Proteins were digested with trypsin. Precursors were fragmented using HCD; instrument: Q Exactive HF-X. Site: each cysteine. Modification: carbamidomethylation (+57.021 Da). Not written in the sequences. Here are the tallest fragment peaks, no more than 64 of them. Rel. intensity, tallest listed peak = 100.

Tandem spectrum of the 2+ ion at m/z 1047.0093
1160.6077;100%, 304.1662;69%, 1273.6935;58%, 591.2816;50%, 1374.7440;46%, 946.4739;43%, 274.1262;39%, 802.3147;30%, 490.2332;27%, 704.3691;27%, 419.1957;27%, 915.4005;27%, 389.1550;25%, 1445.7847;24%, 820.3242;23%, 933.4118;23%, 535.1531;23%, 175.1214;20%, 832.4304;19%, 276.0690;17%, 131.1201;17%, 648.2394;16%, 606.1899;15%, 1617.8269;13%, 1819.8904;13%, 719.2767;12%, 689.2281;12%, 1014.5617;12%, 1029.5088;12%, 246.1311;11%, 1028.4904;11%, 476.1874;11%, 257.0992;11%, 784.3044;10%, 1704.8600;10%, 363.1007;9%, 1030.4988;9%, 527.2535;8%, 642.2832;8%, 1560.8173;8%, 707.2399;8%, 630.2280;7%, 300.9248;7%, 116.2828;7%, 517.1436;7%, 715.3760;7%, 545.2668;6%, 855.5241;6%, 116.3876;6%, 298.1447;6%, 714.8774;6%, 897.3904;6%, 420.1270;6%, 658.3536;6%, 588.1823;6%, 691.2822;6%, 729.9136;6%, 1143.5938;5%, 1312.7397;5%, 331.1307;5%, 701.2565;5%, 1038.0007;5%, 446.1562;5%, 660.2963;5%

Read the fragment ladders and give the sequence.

From precursor m/z 1047.0093 and charge 2+, the neutral mass comes to 2092.004 Da.

y-ion series, C-terminus onward, starting at 19.018 (water plus a proton):
y1 175.1214: +156.1036 = R
y2 304.1662: +129.0448 = E
y3 419.1957: +115.0295 = D
y4 490.2332: +71.0375 = A
y5 591.2816: +101.0484 = T
y6 704.3691: +113.0875 = L/I
y7 832.4304: +128.0613 = Q
y8 946.4739: +114.0435 = N
y10 1160.6077: +214.1338 = a gap that may be L/I + T (this step gives no order)
y11 1273.6935: +113.0858 = L/I
y12 1374.7440: +101.0505 = T
y13 1445.7847: +71.0407 = A
y14 1560.8173: +115.0326 = D
y15 1617.8269: +57.0096 = G
y16 1704.8600: +87.0331 = S
y17 1819.8904: +115.0304 = D
What is left from the last y ion to MH+: 273.12 = a gap that may be C(+57.02) + L/I, or S + W (this step gives no order)

b ions: N-terminus first, starting mass one proton (1.007):
b2 274.1262: +273.1189 = a gap that may be C(+57.02) + L/I, or S + W (this step gives no order)
b3 389.1550: +115.0288 = D
b4 476.1874: +87.0324 = S
b6 648.2394: +172.0520 = a gap that may be D + G (this step gives no order)
b7 719.2767: +71.0373 = A
b8 820.3242: +101.0475 = T
b9 933.4118: +113.0876 = L/I

Together the steps give [273.1189]DSGDATL[214.1338]NQLTADER, with each open stretch written as its mass. Any L could be I.

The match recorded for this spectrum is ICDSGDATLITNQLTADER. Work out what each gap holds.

273.1189 = IC(+57.02) (calculated 273.115)
214.1338 = IT (calculated 214.132)
The peptide's calculated mass is 2091.974 Da.

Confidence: very high, 99%
Peak annotations: 1160.6077 = y10, 304.1662 = y2, 1273.6935 = y11, 591.2816 = y5, 1374.7440 = y12, 946.4739 = y8, 274.1262 = b2, 802.3147 = b8-H2O, 490.2332 = y4, 704.3691 = y6, 419.1957 = y3, 915.4005 = b9-H2O, 389.1550 = b3, 1445.7847 = y13, 820.3242 = b8, 933.4118 = b9, 175.1214 = y1, 832.4304 = y7, 276.0690 = int(CD), 648.2394 = b6, 1617.8269 = y15, 1819.8904 = y17, 719.2767 = b7, 1029.5088 = y9-H2O, 246.1311 = a2, 1028.4904 = b10-H2O, 476.1874 = b4, 1704.8600 = y16, 363.1007 = int(CDS), 1030.4988 = y9-NH3, 1560.8173 = y14, 630.2280 = b6-H2O, 715.3760 = y13-NH3++ isotope, 714.8774 = y13-NH3++, 420.1270 = int(CDSG), 691.2822 = a7, 331.1307 = int(SGDA), 1038.0007 = p-H2O++